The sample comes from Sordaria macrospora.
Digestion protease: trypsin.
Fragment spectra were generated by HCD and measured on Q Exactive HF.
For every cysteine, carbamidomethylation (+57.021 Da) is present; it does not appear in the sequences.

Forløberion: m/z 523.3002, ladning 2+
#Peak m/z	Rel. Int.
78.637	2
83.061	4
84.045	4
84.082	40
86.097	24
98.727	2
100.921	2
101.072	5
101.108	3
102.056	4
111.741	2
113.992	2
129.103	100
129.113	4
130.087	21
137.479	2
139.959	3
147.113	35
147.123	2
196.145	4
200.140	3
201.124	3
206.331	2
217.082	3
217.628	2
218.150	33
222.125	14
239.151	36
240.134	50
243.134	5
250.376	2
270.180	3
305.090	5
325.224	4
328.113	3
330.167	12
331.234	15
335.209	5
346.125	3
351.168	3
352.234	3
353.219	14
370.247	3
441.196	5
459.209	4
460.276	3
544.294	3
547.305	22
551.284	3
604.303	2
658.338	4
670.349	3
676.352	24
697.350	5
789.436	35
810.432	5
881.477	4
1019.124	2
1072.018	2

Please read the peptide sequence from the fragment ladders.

The precursor sits at m/z 523.3002 with charge 2+, so the neutral mass is 1044.586 Da.

y ladder, starting at 19.018 for water plus a proton, read from the C-terminus:
y1 147.113: +128.095 = K
y2 218.150: +71.037 = A
y3 331.234: +113.084 = L/I
y4 460.276: +129.042 = E
y5 547.305: +87.029 = S
y6 676.352: +129.047 = E
y7 789.436: +113.084 = L/I
From the final y ion to the whole peptide (MH+): 256.16 = a gap that fits K + Q (order open)

Together the steps give [256.16]LESELAK, with each open stretch written as its mass. L stands for leucine or isoleucine, which have the same mass.

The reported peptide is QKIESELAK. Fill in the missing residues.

256.16: QK, 256.154 by calculation
The whole peptide comes to 1044.582 Da, against 1044.586 measured.

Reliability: 99%
Annotated peaks: y1-H2O = 129.10; b2-NH3 = 240.13; immonium K-NH3 = 84.08; b2-H2O = 239.15; y7 = 789.44; y1 = 147.11; y2 = 218.15; immonium L/I = 86.10; y6 = 676.35; y5 = 547.31; y1-NH3 = 130.09; y3 = 331.23; b3-NH3 = 353.22; y6-NH3++ = 330.17; b7-H2O = 810.43; IE internal = 243.13; a1 = 101.07; b6-H2O = 697.35; y6-H2O = 658.34; b8-H2O = 881.48; IESE internal = 459.21; immonium E-H2O = 84.05; immonium E = 102.06; b3 = 370.25; y2-H2O = 200.14; ESE-H2O internal = 328.11; y4 = 460.28; ES internal = 217.08; ESE internal = 346.13; b3-H2O = 352.23; immonium K = 101.11; y2-NH3 = 201.12